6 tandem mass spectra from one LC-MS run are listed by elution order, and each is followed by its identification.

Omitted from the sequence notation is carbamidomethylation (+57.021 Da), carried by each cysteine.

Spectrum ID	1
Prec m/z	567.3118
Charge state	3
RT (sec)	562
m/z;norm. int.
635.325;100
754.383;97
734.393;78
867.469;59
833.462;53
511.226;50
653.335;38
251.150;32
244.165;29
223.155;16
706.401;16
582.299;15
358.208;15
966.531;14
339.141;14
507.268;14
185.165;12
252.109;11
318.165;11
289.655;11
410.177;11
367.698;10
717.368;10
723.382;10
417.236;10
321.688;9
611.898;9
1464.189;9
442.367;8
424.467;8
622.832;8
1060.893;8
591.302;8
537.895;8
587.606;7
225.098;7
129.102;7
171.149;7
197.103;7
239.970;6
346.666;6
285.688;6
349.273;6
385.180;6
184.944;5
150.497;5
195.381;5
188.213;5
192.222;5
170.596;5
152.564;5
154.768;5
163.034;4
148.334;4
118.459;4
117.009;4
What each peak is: 244.165 [y2]; 358.208 [y3]; 582.299 [y5]; 653.335 [y6]; 754.383 [y7]; 867.469 [y8]; 966.531 [y9]; 251.150 [b2]; 507.268 [b5]; 289.655 [b6++]; 635.325 [b7]; 318.165 [b7++]; 734.393 [b8]; 367.698 [b8++]; 833.462 [b9]; 417.236 [b9++]; 129.102 [y1-H2O]; 717.368 [b8-NH3]; 223.155 [a2]; 706.401 [a8]; 197.103 [internal SH-CO]; 225.098 [internal SH]; 252.109 [internal HN]; 339.141 [internal SHN]; 410.177 [internal ASHN]
Potential peptides:
#1 HLNAAAGVVITASHNPK: near certain, 99%
PTMs: none
Elemental formula: C74H122N24O22
Theoretical neutral mass: 1698.9166 Da
Source protein: Phosphoglucomutase (Cthe_1265, A3DEW8)
Taxon: Acetivibrio thermocellus
Measured neutral mass: 1698.914 Da

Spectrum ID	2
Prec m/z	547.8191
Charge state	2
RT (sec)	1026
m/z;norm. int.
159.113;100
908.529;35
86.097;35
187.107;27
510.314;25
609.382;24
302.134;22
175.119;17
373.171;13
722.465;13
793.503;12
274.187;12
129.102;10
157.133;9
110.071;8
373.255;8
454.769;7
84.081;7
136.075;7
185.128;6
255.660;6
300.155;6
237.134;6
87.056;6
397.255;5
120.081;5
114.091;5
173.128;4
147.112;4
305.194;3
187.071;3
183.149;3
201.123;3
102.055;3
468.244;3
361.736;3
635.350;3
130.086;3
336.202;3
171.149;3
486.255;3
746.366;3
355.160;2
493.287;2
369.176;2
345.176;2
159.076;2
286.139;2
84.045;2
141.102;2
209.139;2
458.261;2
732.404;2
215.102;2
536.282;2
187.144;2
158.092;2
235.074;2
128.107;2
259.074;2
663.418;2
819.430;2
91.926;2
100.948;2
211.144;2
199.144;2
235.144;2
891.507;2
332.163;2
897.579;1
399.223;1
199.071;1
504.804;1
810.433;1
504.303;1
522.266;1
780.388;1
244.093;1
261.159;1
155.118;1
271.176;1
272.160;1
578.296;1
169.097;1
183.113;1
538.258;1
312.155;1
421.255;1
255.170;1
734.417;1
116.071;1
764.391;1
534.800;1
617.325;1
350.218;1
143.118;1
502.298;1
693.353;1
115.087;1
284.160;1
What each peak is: 175.119 [y1]; 274.187 [y2]; 373.255 [y3]; 510.314 [y4]; 609.382 [y5]; 305.194 [y5++]; 722.465 [y6]; 361.736 [y6++]; 793.503 [y7]; 397.255 [y7++]; 908.529 [y8]; 454.769 [y8++]; 504.303 [y9++]; 187.107 [b2]; 302.134 [b3]; 373.171 [b4]; 486.255 [b5]; 158.092 [y1-NH3]; 493.287 [y4-NH3]; 891.507 [y8-NH3]; 169.097 [b2-H2O]; 355.160 [b4-H2O]; 468.244 [b5-H2O]; 159.113 [a2]; 345.176 [a4]; 458.261 [a5]; 157.133 [internal AL-CO]; 159.076 [internal DA-CO]; 171.149 [internal VV-CO]; 185.128 [internal AL]; 187.071 [internal DA]; 199.144 [internal VV]; 209.139 [internal VH-CO]; 215.102 [internal VD]; 237.134 [internal VH]; 286.139 [internal VDA]; 300.155 [internal DAL]; 336.202 [internal VHV]; 350.218 [internal LVH]; 399.223 [internal VDAL]; 421.255 [internal ALVH]; 86.097 [imm(L/I)]; 110.071 [imm(H)]; 504.804 [y9++ M+1]
Potential peptides:
#1 SVDALVHVVR: near certain, 99%
PTMs: none
Elemental formula: C48H83N15O14
Theoretical neutral mass: 1093.6244 Da
Source protein: GTP-dependent nucleic acid-binding protein EngD (COPRO5265_1291, B5Y9Z6)
Taxon: Coprothermobacter proteolyticus
Measured neutral mass: 1093.624 Da

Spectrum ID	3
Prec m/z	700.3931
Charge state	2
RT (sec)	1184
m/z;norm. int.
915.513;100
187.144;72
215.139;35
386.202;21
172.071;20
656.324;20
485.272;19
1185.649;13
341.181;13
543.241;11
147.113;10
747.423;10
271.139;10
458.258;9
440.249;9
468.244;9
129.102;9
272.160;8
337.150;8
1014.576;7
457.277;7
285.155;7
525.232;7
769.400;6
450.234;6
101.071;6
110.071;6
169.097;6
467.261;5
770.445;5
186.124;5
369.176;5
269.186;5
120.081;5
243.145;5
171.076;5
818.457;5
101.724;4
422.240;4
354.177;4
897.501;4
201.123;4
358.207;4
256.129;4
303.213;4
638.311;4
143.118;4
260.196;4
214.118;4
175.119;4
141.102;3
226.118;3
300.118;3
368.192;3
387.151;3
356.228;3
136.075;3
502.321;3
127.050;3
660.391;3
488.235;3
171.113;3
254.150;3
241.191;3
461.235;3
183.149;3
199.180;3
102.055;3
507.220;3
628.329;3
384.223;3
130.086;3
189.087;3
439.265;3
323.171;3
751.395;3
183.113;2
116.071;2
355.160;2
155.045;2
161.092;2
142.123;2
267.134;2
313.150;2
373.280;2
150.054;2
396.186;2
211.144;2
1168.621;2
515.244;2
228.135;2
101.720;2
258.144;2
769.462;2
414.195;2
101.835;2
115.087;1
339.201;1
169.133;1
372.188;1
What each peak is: 147.113 [y1]; 260.196 [y2]; 373.280 [y3]; 502.321 [y4]; 660.391 [y6]; 747.423 [y7]; 818.457 [y8]; 915.513 [y9]; 458.258 [y9++]; 1014.576 [y10]; 1185.649 [y12]; 215.139 [b2]; 272.160 [b3]; 386.202 [b4]; 485.272 [b5]; 129.102 [y1-H2O]; 130.086 [y1-NH3]; 897.501 [y9-H2O]; 1168.621 [y12-NH3]; 254.150 [b3-H2O]; 368.192 [b4-H2O]; 369.176 [b4-NH3]; 467.261 [b5-H2O]; 468.244 [b5-NH3]; 187.144 [a2]; 358.207 [a4]; 457.277 [a5]; 141.102 [internal PA-CO]; 143.118 [internal LG-CO]; 169.097 [internal PA]; 171.113 [internal LG]; 172.071 [internal GN]; 186.124 [internal NV-CO]; 214.118 [internal NV]; 256.129 [internal PAS]; 271.139 [internal GNV]; 285.155 [internal LGN]; 313.150 [internal PASG]; 384.223 [internal LGNV]; 414.195 [internal PASGT]; 543.241 [internal PASGTE]; 102.055 [imm(E)]
Potential peptides:
#1 TLGNVPASGTEIIK: near certain, 99%
PTMs: none
Elemental formula: C61H106N16O21
Theoretical neutral mass: 1398.7718 Da
Source protein: Phosphopentomutase (deoB, A3DD83)
Taxon: Acetivibrio thermocellus
Measured neutral mass: 1398.772 Da

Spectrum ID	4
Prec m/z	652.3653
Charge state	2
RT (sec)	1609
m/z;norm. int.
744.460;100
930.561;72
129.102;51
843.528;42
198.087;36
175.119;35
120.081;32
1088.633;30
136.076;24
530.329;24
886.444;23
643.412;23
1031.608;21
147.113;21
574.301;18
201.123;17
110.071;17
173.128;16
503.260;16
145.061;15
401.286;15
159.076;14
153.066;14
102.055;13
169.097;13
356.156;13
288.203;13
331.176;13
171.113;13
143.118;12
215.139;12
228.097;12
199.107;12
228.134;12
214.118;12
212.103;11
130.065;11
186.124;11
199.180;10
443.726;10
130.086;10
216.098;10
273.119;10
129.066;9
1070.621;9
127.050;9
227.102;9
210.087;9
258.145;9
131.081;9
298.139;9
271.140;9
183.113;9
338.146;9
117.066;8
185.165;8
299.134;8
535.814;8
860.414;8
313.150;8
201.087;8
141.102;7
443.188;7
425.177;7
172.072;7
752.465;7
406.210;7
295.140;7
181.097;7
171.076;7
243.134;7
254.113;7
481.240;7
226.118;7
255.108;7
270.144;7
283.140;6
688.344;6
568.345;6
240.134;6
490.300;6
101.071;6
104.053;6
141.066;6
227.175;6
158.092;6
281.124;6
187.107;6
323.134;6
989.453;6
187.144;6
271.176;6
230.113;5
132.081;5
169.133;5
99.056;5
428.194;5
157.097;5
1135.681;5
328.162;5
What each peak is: 175.119 [y1]; 288.203 [y2]; 401.286 [y3]; 530.329 [y4]; 643.412 [y5]; 744.460 [y6]; 843.528 [y7]; 930.561 [y8]; 1031.608 [y9]; 1088.633 [y10]; 145.061 [b2]; 216.098 [b3]; 273.119 [b4]; 158.092 [y1-NH3]; 271.176 [y2-NH3]; 1070.621 [y10-H2O]; 535.814 [y10-H2O++]; 127.050 [b2-H2O]; 198.087 [b3-H2O]; 255.108 [b4-H2O]; 356.156 [b5-H2O]; 443.188 [b6-H2O]; 117.066 [a2]; 212.103 [internal AGT-H2O]; 230.113 [internal AGT]; 102.055 [imm(E)]
Potential peptides:
#1 GSAGTSVTLEILR: near certain, 99%
PTMs: none
Elemental formula: C55H98N16O20
Theoretical neutral mass: 1302.7143 Da
Source protein: Carboxyl-protease (COPRO5265_0964, B5Y942)
Taxon: Coprothermobacter proteolyticus
Measured neutral mass: 1302.716 Da

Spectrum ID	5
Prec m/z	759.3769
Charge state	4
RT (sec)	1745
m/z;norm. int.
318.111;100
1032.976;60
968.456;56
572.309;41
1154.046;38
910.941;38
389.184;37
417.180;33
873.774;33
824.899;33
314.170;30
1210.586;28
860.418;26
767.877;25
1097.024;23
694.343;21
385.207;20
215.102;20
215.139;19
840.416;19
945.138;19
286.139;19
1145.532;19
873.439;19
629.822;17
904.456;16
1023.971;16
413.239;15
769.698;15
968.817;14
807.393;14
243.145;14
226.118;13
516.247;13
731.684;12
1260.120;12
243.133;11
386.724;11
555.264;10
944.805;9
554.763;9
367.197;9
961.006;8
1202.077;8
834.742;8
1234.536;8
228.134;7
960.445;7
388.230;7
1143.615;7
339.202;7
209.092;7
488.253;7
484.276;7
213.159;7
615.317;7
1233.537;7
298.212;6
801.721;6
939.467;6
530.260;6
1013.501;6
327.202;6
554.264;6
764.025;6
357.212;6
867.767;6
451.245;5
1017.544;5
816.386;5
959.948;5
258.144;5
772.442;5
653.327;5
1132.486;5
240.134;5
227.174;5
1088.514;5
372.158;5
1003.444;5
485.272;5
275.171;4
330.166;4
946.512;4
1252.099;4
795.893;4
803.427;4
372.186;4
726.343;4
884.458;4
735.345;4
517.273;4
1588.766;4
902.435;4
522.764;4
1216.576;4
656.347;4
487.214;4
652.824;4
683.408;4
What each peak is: 388.230 [y3]; 517.273 [y4]; 772.442 [y6]; 386.724 [y6++]; 451.245 [y7++]; 1143.615 [y9]; 572.309 [y9++]; 629.822 [y10++]; 694.343 [y11++]; 767.877 [y12++]; 824.899 [y13++]; 860.418 [y14++]; 910.941 [y15++]; 968.456 [y16++]; 1032.976 [y17++]; 1097.024 [y18++]; 731.684 [y18+++]; 1154.046 [y19++]; 769.698 [y19+++]; 1210.586 [y20++]; 807.393 [y20+++]; 1260.120 [y21++]; 840.416 [y21+++]; 873.439 [y22+++]; 944.805 [y24+++]; 318.111 [b3]; 417.180 [b4]; 516.247 [b5]; 615.317 [b6]; 656.347 [y5-NH3]; 884.458 [y7-NH3]; 1013.501 [y8-NH3]; 816.386 [y13-NH3++]; 902.435 [y15-NH3++]; 959.948 [y16-NH3++]; 1023.971 [y17-H2O++]; 1088.514 [y18-NH3++]; 1145.532 [y19-NH3++]; 1202.077 [y20-NH3++]; 389.184 [a4]; 488.253 [a5]; 213.159 [internal VI]; 215.102 [internal DV]; 215.139 [internal IE-CO]; 228.134 [internal IN]; 240.134 [internal KE-H2O]; 243.133 [internal IE]; 243.145 [internal NK]; 258.144 [internal KE]; 286.139 [internal ADV]; 298.212 [internal VVV]; 314.170 [internal DVV]; 327.202 [internal VIN]; 372.186 [internal NKE]; 385.207 [internal ADVV]; 413.239 [internal DVVV]; 485.272 [internal INKE]; 487.214 [internal NKED]; 873.774 [y22+++ M+1]; 945.138 [y24+++ M+1]; 960.445 [y16-NH3++ M+1]
Potential peptides:
#1 MADVVVINKEDTANFEDIEEVRENVR: near certain, 99%
PTMs: none
Elemental formula: C128H208N36O47S
Theoretical neutral mass: 3033.4713 Da
Source protein: CobW/HypB/UreG nucleotide-binding domain-containing protein (COPRO5265_1089, B5Y9F3)
Taxon: Coprothermobacter proteolyticus
Measured neutral mass: 3033.478 Da

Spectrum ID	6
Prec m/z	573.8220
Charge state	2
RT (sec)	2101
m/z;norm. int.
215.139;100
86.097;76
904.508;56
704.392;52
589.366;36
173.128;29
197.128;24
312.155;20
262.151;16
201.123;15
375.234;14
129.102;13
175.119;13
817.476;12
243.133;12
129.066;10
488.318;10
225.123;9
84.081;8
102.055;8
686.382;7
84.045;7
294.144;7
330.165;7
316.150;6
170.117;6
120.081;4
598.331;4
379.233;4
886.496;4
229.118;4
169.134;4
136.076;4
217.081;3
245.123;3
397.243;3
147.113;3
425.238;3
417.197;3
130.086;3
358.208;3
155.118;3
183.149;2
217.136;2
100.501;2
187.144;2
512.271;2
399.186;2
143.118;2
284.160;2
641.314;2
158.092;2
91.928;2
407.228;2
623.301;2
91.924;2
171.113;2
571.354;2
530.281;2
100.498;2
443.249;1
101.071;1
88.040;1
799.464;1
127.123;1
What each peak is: 175.119 [y1]; 262.151 [y2]; 375.234 [y3]; 488.318 [y4]; 589.366 [y5]; 704.392 [y6]; 817.476 [y7]; 904.508 [y8]; 243.133 [b2]; 330.165 [b3]; 443.249 [b4]; 158.092 [y1-NH3]; 245.123 [y2-NH3]; 358.208 [y3-NH3]; 571.354 [y5-H2O]; 686.382 [y6-H2O]; 799.464 [y7-H2O]; 886.496 [y8-H2O]; 225.123 [b2-H2O]; 312.155 [b3-H2O]; 425.238 [b4-H2O]; 641.314 [b6-H2O]; 102.055 [a1]; 215.139 [a2]; 173.128 [internal IS-CO]; 201.123 [internal IS]; 217.081 [internal DT]; 229.118 [internal LD]; 316.150 [internal SLD]; 417.197 [internal SLDT]; 84.045 [imm(E-H2O)]; 86.097 [imm(L/I)]; 88.040 [imm(D)]
Potential peptides:
#1 EISLDTLISR: near certain, 99%
PTMs: none
Elemental formula: C49H87N13O18
Theoretical neutral mass: 1145.6292 Da
Source protein: Histidine--tRNA ligase (hisS, A3DF35)
Taxon: Acetivibrio thermocellus
Measured neutral mass: 1145.629 Da

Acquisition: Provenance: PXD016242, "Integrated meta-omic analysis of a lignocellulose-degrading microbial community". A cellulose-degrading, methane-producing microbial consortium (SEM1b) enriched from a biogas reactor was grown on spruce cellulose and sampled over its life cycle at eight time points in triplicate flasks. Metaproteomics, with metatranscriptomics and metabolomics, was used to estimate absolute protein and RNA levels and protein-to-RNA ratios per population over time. Sample conditions: organism: SEM1b microbial consortium (Ruminiclostridium thermocellum, Coprothermobacter proteolyticus, Methanothermobacter thermautotrophicus and others); material: cells from culture; medium: spruce cellulose medium; time: 13 h. The peptides come from proteins digested with trypsin. How were the spectra acquired? On Q Exactive, using HCD.